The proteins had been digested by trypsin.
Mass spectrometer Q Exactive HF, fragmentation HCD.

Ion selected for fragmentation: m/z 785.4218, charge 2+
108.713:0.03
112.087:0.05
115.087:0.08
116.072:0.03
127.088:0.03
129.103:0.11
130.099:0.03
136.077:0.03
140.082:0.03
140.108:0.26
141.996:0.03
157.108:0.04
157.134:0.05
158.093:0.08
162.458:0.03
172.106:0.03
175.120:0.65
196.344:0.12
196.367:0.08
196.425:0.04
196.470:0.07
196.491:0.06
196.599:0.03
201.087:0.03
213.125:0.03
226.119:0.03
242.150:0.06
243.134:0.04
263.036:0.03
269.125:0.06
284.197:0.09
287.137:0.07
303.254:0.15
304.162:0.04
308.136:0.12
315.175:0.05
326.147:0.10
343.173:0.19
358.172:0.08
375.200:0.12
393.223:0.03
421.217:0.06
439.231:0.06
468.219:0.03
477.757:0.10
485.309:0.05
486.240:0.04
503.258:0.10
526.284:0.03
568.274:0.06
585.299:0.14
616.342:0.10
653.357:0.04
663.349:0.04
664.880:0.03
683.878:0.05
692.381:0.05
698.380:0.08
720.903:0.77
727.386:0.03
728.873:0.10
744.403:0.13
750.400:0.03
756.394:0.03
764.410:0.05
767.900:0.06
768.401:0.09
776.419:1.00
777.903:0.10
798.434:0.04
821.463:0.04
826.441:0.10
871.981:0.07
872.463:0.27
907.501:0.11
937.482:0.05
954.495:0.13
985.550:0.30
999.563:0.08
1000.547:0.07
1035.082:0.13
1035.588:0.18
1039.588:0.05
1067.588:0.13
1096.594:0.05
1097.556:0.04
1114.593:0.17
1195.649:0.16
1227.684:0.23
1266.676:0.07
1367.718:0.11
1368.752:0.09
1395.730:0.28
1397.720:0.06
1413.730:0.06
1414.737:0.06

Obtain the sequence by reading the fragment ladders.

The precursor at m/z 785.4218, charge 2+, has a neutral mass of 1568.829 Da.

y ions in order from the C-terminus, measured from water plus a proton (19.018):
y1 175.120: +156.102 = R
y2 304.162: +129.042 = E
y3 375.200: +71.038 = A
y4 503.258: +128.058 = Q
y5 616.342: +113.084 = L/I
y6 744.403: +128.061 = Q
y7 872.463: +128.060 = Q
y8 985.550: +113.087 = L/I
y9 1114.593: +129.043 = E
y10 1227.684: +113.091 = L/I
Remaining mass between the last y ion and MH+: 342.15 = unidentified residues

b series, N-terminal residue first, counted from a proton (1.007):
b ion 343.173: +342.166 = maybe R + W; order not shown
b ion 585.299: +242.126 = maybe E + L/I, or K + N; order not shown
b ion 698.380: +113.081 = L/I
b ion 826.441: +128.061 = Q
b ion 954.495: +128.054 = Q
b ion 1067.588: +113.093 = L/I
b ion 1195.649: +128.061 = Q
b ion 1266.676: +71.027 = A
b ion 1395.730: +129.054 = E
Taking water and the last b ion from MH+ leaves 156.10 = R

Sequence with mass gaps: <342.166>LELQQLQAER. I and L are not distinguished.

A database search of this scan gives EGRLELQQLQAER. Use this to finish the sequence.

EGR accounts for the 342.166 gap (calc. 342.165).
Peptide mass: 1568.827 Da (calculated).

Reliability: 0.99
Explained peaks:
112.087 → imm(R-NH3)
157.108 → y1-H2O
158.093 → y1-NH3
175.120 → y1
201.087 → int AE
242.150 → int LQ
243.134 → int LE
287.137 → y2-NH3
304.162 → y2
315.175 → a3
326.147 → b3-NH3
343.173 → b3
358.172 → y3-NH3
375.200 → y3
439.231 → b4-NH3
477.757 → b8++
486.240 → y4-NH3
503.258 → y4
568.274 → b5-NH3
585.299 → b5
616.342 → y5
683.878 → y11-NH3++
698.380 → b6
720.903 → y12++
727.386 → y6-NH3
744.403 → y6
776.419 → precursor-H2O++
826.441 → b7
872.463 → y7
937.482 → b8-NH3
954.495 → b8
985.550 → y8
1039.588 → a9
1067.588 → b9
1096.594 → y9-H2O
1097.556 → y9-NH3
1114.593 → y9
1195.649 → b10
1227.684 → y10
1266.676 → b11
1395.730 → b12